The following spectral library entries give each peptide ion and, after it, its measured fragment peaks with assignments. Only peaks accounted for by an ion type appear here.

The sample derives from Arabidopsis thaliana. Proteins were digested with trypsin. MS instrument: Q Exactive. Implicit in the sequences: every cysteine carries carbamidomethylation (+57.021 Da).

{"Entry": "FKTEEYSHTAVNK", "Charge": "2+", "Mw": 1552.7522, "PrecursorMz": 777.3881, "peaks": [[120.0820,43,"immonium F"],[129.1030,999,"y1-H2O"],[130.0880,79,"y1-NH3"],[147.1140,133,"y1"],[259.1480,33,"b2-NH3"],[261.1570,194,"y2"],[276.1730,165,"b2"],[431.2640,47,"y4"],[532.3120,39,"y5"],[756.4110,57,"y7"],[919.4670,59,"y8"],[1048.5140,101,"y9"],[1177.5580,118,"y10"],[1260.6050,47,"y11-H2O"],[1278.6060,245,"y11"]]}
Chance of being right: 99%

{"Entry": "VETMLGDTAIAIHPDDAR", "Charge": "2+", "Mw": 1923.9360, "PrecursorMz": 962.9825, "peaks": [[175.1200,140,"y1"],[201.1250,161,"a2"],[229.1200,150,"b2"],[246.1580,582,"y2"],[312.1580,135,"b3-H2O"],[330.1670,478,"b3"],[573.2660,999,"y5"],[710.3200,701,"y6"],[823.4090,135,"y7"],[894.4440,399,"y8"],[1078.5620,148,"y10"],[1179.6180,155,"y11"],[1351.6720,711,"y13"],[1464.7620,184,"y14"]]}
Chance of being right: 99%